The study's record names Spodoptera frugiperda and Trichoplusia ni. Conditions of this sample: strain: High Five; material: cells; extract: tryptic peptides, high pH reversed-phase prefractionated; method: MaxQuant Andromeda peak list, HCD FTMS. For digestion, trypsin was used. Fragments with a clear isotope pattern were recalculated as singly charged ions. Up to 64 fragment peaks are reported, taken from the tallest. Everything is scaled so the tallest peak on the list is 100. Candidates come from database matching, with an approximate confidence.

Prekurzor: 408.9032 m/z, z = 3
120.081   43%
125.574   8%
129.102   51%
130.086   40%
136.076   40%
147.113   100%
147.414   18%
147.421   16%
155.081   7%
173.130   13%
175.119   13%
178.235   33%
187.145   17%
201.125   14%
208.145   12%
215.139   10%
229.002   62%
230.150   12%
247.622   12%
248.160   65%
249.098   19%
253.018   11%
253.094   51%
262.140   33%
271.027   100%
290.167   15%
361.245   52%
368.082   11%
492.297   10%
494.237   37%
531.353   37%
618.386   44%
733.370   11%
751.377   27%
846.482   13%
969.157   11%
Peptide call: LQHDLSGLLTK (very high)
Modifications: none
Formula: C54H93N15O17
Precursor error: +0.3 ppm
Matched intensity: 57%
Neutral mass: 1223.688 Da
Ions assigned: {"147.113": "y1+ +K", "248.160": "y2+ +T", "361.245": "y3+ +L", "531.353": "y5+ +GL", "618.386": "y6+ +S", "846.482": "y8+ +DL", "494.237": "b4+", "247.622": "b4++", "751.377": "b7+ +LSG", "129.102": "y1-H2O+", "130.086": "y1-NH3+", "230.150": "y2-H2O+", "733.370": "b7-H2O+", "173.130": "LS-CO internal", "187.145": "LT-CO internal", "201.125": "LS internal", "215.139": "LT internal", "253.094": "HD internal"}